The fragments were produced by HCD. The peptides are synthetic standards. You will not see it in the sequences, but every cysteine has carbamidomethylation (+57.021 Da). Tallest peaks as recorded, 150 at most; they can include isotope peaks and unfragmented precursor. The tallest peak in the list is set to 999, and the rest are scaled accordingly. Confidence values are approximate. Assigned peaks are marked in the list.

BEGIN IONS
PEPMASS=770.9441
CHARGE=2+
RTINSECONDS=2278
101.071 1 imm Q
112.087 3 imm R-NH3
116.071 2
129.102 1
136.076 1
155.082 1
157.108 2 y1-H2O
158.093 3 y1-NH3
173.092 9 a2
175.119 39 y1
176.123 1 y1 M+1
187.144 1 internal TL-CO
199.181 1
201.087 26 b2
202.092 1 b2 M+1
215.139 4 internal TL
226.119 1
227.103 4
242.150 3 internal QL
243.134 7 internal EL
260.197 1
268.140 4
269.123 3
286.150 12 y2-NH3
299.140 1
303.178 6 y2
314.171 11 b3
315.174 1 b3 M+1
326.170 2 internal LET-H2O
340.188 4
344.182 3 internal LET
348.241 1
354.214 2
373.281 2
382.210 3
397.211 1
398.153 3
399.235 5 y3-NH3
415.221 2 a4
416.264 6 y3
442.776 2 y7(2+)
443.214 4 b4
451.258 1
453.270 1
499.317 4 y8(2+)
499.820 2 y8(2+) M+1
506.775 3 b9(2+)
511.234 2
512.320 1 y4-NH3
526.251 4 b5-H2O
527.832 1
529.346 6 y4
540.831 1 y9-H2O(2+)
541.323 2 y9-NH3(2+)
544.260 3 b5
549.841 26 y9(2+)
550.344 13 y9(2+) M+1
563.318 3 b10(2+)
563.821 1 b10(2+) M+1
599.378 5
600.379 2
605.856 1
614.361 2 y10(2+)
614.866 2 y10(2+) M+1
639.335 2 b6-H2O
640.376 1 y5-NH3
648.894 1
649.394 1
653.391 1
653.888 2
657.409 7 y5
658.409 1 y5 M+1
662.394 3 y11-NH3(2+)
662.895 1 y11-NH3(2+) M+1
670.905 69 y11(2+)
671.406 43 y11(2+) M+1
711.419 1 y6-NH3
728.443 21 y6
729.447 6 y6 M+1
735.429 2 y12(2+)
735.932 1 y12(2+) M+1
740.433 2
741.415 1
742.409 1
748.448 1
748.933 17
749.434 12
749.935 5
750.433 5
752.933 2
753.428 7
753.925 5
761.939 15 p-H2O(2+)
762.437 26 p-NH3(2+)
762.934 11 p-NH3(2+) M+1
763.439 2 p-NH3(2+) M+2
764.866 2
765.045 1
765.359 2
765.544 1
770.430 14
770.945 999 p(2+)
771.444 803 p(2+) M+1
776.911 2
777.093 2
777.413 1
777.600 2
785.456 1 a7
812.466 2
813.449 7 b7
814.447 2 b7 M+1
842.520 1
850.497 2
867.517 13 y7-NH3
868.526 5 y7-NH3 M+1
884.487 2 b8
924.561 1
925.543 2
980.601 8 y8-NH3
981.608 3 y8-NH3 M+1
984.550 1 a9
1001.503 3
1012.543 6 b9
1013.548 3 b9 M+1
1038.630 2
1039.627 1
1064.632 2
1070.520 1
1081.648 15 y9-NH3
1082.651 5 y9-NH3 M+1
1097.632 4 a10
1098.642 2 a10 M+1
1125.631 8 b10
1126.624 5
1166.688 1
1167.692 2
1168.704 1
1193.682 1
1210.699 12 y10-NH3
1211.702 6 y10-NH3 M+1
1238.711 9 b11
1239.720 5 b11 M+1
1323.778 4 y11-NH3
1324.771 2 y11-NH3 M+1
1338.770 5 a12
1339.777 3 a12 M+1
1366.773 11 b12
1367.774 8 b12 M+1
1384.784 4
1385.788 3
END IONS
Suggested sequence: AELETLRAQLLQR (high)
Modifications: none
Chemical formula: C66H117N21O21
Share of listed intensity explained: 93%
Cleavages seen: 12 of 12
Precursor neutral mass: 1539.874 Da
Order not shown by the fragments: none